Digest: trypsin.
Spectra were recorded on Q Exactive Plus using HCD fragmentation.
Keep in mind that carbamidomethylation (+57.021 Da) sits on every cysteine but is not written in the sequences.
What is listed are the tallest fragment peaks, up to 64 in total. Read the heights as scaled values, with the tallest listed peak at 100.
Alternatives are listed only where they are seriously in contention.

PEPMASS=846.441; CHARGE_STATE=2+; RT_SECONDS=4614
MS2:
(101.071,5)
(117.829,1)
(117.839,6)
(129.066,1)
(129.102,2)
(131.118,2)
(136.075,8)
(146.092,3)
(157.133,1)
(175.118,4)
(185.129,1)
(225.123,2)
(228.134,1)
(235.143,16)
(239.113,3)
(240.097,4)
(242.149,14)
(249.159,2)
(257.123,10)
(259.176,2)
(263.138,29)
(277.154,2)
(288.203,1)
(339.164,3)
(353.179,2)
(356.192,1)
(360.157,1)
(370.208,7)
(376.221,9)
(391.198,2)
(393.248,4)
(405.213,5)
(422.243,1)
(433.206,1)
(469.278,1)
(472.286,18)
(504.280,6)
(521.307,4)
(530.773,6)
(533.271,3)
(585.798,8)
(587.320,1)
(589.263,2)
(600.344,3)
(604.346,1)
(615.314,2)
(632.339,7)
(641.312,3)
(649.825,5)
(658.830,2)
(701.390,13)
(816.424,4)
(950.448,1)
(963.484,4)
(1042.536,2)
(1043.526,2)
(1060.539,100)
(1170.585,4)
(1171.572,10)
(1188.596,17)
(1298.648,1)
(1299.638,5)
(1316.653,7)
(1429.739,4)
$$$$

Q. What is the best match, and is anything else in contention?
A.
1. VYLQQPFDTQPSLR: 99%

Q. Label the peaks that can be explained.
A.
101.071,imm Q
136.075,imm Y
175.118,y1
235.143,a2
242.149,LQ internal
249.159,YL-CO internal
257.123,QQ internal
263.138,b2
277.154,YL internal
288.203,y2
360.157,PFD internal
370.208,LQQ internal
376.221,b3
405.213,YLQ internal
472.286,y4
504.280,b4
530.773,y9++
533.271,YLQQ internal
585.798,y10-H2O++
589.263,PFDTQ internal
600.344,y5
604.346,a5
615.314,b5-NH3
632.339,b5
649.825,y11-H2O++
658.830,y11++
701.390,y6
816.424,y7
963.484,y8
1042.536,y9-H2O
1060.539,y9
1170.585,y10-H2O
1171.572,y10-NH3
1188.596,y10
1298.648,y11-H2O
1299.638,b11-H2O
1316.653,y11
1429.739,y12

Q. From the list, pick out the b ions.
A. b2, b3, b4 and b5.

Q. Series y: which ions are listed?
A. y1, y2, y4, y5, y6, y7, y8, y9, y10, y11 and y12.

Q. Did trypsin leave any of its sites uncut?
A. Zero missed sites.

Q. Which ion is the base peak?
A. Identity of m/z 1060.539: y9 - the last 9 residues (PFDTQPSLR), charge 1+.